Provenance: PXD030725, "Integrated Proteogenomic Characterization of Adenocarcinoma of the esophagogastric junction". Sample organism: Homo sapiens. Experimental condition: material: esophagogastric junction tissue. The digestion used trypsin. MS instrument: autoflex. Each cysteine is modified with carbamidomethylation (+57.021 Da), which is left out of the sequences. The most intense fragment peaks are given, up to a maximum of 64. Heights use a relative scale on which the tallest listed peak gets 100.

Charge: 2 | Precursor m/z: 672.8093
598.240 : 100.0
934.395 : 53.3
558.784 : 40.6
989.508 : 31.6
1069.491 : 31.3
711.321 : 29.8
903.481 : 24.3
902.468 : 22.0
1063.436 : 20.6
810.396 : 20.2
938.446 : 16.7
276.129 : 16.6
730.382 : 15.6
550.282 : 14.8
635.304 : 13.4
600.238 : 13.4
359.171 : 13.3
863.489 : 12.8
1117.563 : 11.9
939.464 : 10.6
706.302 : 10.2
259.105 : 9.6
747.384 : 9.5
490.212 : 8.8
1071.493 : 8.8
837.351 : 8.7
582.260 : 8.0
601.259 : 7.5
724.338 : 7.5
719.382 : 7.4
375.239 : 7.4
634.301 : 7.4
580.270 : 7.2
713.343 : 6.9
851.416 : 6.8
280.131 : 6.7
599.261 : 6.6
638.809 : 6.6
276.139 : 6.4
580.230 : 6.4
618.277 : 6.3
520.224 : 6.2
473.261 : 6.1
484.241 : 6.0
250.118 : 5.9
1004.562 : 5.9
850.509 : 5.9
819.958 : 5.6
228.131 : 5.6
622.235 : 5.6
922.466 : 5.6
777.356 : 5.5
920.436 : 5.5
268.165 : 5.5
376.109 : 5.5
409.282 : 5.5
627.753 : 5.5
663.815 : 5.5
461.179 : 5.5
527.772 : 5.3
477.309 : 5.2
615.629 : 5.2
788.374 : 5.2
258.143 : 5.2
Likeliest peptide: FQMQVLPQCGH
Confidence: 0.99
Theoretical neutral mass: 1343.6115 Da; Error: -5.5 ppm; Explained intensity: 29%; Bonds covered: 5 of 10; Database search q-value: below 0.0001; Protein match: Protein phosphatase methylesterase 1 (PPME1, Q9Y570); Residues: 339-349; Measured neutral mass: 1343.604 Da; Residues the ladder does not order: F1-Q2, P7-H11
Ion assignments:
598.240 y5
1069.491 y9
711.321 y6
810.396 y7
938.446 y8
259.105 b2-NH3
747.384 b6
634.301 b5
663.815 parent-H2O(2+)